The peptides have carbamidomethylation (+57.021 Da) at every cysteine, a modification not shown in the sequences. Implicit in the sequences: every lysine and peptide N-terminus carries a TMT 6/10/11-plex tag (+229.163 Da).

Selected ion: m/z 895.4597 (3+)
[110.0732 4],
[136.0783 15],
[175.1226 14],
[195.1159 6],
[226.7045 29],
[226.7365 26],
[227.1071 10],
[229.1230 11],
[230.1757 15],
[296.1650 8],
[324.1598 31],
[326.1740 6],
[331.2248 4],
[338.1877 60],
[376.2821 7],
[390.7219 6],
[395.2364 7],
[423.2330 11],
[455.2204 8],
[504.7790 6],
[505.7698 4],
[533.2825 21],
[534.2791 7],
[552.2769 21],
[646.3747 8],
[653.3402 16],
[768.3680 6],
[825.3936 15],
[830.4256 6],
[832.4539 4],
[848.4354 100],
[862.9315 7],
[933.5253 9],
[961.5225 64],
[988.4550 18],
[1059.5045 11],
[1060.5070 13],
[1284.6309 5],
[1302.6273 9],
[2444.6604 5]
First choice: TSDLSDLPPEVELAYGDVTDYR - very high, 99%
Calculated monoisotopic mass: 2683.3068 Da; Mass error: +18.8 ppm; Intensity explained: 80%; Backbone bonds with an ion: 12 of 21; Observed mass: 2683.357 Da; Residues the ladder does not order: S2-D3, S5-D6, P8-L13, V18-D20
Interpreted peaks: 848.4354 -> b6; 961.5225 -> b7; 338.1877 -> y2; 324.1598 -> internal-PPE; 533.2825 -> b3; 552.2769 -> internal-PPEVE; 988.4550 -> y8; 653.3402 -> y5; 825.3936 -> y7; 230.1757 -> intact tag; 136.0783 -> imm. Y; 175.1226 -> y1; 1060.5070 -> y9 13C; 423.2330 -> internal-DLPP; 1059.5045 -> y9; 229.1230 -> internal-DL; 227.1071 -> internal-PE; 933.5253 -> a7; 646.3747 -> b4; 455.2204 -> internal-PEVE; 534.2791 -> b3 13C; 195.1159 -> internal-PP; 768.3680 -> y6; 830.4256 -> b6-H2O; 326.1740 -> internal-DLP; 331.2248 -> b1

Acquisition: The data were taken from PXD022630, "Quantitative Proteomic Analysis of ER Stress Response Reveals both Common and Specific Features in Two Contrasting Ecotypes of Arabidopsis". Material from Arabidopsis thaliana was analysed. Conditions of this sample: material: whole seedlings. Proteins were digested with trypsin. MS2 spectra: HCD, acquired on Q Exactive.